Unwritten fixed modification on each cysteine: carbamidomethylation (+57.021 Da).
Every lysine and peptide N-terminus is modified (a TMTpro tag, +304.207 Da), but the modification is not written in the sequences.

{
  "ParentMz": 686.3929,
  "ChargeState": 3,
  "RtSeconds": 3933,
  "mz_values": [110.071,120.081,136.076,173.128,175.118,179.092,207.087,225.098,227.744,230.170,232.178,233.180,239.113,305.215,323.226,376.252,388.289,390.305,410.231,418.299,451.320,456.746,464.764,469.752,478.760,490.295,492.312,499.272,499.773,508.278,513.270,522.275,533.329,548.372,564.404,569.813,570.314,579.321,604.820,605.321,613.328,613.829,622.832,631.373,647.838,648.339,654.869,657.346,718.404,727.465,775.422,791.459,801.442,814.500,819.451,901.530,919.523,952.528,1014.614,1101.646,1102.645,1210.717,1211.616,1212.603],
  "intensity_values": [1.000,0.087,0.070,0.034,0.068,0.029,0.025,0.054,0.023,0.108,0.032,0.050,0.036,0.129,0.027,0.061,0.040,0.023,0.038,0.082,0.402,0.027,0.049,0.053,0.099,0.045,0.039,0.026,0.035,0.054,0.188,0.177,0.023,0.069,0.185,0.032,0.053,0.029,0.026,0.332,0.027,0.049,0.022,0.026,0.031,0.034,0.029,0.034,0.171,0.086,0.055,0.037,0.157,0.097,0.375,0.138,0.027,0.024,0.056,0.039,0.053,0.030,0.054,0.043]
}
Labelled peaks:
451.320,y1
564.404,y2
727.465,y3
814.500,y4
901.530,y5
1014.614,y6
1101.646,y7
376.252,b1
490.295,b2
605.321,b3
718.404,b4
819.451,b5
478.760,b6++
522.275,b7++
775.422,y11-H2O++
801.442,b5-H2O
469.752,b6-H2O++
513.270,b7-H2O++
569.813,b8-H2O++
613.328,b9-H2O++
791.459,a5
207.087,internal HS-H2O
225.098,internal HS
239.113,internal TH
110.071,H immonium
136.076,Y immonium
305.215,cleaved tag
1102.645,y7 13C
Candidate: ANDLTHSLSSYLK
Match confidence: good
Could also be: nothing close
Mods: only the fixed ones | Precursor mass error: +5.8 ppm | Share of listed intensity explained: 74% | Bonds covered: 12 of 12 | From protein: Protein CMSS1 (CMSS1, Q9BQ75) | Location: 125-137 | Protein's organism: Homo sapiens

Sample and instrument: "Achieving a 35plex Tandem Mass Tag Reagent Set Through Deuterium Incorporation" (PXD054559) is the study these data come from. Origin (species): Homo sapiens. Recorded for this sample: material: cells. Proteolysis was carried out with trypsin. Ions fragmented via HCD.